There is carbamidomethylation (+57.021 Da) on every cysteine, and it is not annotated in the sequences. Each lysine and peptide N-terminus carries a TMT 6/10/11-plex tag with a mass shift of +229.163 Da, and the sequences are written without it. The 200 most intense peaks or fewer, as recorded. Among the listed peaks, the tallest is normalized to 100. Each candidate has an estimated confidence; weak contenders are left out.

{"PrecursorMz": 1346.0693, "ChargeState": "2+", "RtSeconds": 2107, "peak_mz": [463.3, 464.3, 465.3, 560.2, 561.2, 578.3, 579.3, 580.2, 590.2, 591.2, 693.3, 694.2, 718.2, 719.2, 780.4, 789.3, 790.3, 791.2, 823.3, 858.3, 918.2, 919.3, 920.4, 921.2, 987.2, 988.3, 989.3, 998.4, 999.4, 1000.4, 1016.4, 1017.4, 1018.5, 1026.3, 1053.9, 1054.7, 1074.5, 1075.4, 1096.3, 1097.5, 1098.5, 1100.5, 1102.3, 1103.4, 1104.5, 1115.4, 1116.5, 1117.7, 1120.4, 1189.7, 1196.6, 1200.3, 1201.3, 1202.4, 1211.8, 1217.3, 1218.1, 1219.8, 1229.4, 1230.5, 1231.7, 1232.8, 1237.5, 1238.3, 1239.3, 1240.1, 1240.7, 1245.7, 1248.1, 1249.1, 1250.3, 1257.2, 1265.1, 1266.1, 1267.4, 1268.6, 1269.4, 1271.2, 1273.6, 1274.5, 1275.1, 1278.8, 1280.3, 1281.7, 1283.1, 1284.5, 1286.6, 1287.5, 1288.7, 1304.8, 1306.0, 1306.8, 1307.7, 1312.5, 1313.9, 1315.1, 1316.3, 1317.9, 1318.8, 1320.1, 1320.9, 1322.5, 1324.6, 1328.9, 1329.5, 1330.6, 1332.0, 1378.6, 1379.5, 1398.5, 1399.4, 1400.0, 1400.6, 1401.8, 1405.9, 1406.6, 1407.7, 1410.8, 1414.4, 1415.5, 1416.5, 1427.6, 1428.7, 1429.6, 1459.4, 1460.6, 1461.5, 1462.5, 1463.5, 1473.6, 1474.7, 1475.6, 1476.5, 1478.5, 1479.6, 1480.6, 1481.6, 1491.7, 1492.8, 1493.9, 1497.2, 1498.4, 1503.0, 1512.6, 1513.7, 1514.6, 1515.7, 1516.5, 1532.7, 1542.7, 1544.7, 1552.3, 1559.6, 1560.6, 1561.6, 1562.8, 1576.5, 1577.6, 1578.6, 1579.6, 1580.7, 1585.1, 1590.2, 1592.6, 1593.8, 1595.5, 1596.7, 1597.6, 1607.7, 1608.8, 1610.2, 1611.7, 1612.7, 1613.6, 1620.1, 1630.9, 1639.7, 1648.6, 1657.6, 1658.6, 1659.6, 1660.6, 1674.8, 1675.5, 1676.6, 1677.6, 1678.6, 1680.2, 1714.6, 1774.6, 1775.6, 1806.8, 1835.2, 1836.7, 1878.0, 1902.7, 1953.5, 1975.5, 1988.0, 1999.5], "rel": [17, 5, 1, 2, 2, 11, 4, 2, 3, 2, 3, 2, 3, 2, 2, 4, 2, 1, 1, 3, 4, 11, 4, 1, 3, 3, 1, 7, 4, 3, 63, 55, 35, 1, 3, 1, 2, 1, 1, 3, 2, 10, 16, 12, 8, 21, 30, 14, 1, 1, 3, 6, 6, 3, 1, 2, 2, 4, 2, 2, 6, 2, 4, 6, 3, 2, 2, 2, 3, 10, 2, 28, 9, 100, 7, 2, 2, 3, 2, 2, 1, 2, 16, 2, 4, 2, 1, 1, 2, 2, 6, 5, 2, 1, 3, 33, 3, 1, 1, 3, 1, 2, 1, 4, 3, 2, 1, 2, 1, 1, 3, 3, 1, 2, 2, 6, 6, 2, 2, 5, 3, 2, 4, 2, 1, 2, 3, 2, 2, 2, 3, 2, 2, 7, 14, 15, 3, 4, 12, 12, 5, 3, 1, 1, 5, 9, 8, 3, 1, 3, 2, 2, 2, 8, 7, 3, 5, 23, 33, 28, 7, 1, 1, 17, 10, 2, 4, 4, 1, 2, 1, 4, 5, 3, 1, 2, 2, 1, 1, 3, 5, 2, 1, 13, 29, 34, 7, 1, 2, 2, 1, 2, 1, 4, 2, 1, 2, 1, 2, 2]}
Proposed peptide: GSSEQAES[Phospho]DNM[Oxidation]DVPPEDDSK
Certainty: firm
Modified residues: phosphorylation on S8 and oxidation on M11
Chemical formula: C99[13C]8H170N25[15N]2O49PS
Calculated monoisotopic mass: 2690.1308 Da
Explained intensity: 22%
Cleavages seen: 11 of 19
Source protein: Interleukin enhancer-binding factor 3 (ILF3, Q12906)
Observed mass: 2690.124 Da
Residues whose order the peaks leave open: G1-E4, E7-D9, N10-M11, P15-E16, S19-K20
Annotated peaks: 463.3 = y2, 578.3 = y3, 693.3 = y4, 919.3 = y6, 1016.4 = y7, 1115.4 = y8, 1491.7 = y11, 590.2 = b4, 718.2 = b5, 789.3 = b6, 1200.3 = b9, 1461.5 = b11, 1576.5 = b12, 1675.5 = b13, 560.2 = y3-H2O, 998.4 = y7-H2O, 1097.5 = y8-H2O, 1473.6 = y11-H2O, 1474.7 = y11-NH3, 1102.3 = b9-H3PO4, 1478.5 = b12-H3PO4, 1577.6 = b13-H3PO4, 1658.6 = b13-NH3, 464.3 = y2 isotope, 579.3 = y3 isotope, 790.3 = b6 isotope, 920.4 = y6 isotope, 1103.4 = b9-H3PO4 isotope, 1462.5 = b11 isotope, 1475.6 = y11-NH3 isotope

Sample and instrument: Sample species: Homo sapiens. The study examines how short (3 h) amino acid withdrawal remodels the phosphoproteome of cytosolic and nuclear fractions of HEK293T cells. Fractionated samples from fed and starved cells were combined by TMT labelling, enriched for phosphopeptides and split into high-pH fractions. The sample: strain: HEK293T; material: cells; extract: phosphopeptide enrichment (Fe-NTA); fraction: 1. The digest was prepared with trypsin. Mass spectrometer Orbitrap Fusion Lumos, fragmentation CID. Fragments were measured at unit resolution, so match them within 0.5 m/z.